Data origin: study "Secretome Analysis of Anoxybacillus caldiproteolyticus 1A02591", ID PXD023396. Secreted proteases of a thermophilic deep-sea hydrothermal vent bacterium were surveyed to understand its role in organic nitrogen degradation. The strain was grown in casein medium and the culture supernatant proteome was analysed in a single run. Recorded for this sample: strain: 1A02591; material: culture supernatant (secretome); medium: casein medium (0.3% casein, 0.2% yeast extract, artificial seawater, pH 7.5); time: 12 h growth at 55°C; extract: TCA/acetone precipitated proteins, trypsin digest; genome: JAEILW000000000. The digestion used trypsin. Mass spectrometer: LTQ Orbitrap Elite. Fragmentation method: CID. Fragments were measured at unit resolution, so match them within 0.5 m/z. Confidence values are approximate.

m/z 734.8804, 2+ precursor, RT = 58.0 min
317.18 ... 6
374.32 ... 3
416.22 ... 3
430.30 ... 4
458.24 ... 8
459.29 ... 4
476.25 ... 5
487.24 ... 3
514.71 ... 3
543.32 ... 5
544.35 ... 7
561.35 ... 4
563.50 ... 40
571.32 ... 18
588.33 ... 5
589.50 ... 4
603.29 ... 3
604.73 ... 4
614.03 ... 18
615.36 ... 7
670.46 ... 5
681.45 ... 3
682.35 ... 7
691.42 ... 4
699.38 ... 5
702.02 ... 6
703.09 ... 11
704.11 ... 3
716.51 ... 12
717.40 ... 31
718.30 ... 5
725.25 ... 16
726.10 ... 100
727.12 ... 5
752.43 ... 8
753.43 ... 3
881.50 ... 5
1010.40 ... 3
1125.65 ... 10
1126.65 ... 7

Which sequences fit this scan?
- EITPFEHAQLQR, 99%

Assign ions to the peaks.
416.22 (y3), 544.35 (y4), 615.36 (y5), 752.43 (y6), 881.50 (y7), 1125.65 (y9), 563.50 (y9 2+), 614.03 (y10 2+), 670.46 (y11 2+), 588.33 (b5), 717.40 (b6), 571.32 (b5-NH3), 699.38 (b6-H2O), 726.10 (precursor-H2O 2+), 718.30 (b6 isotope), 753.43 (y6 isotope), 1126.65 (y9 isotope)

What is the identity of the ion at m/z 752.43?
The peak at m/z 752.43 is y6: the last 6 residues (HAQLQR), charge 1+.

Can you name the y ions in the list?
y3, y4, y5, y6, y7, y9, y10 and y11.

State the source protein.
Lipoteichoic acid synthase (HNR31_003117, A0A7V9Z954), residues 500 to 511.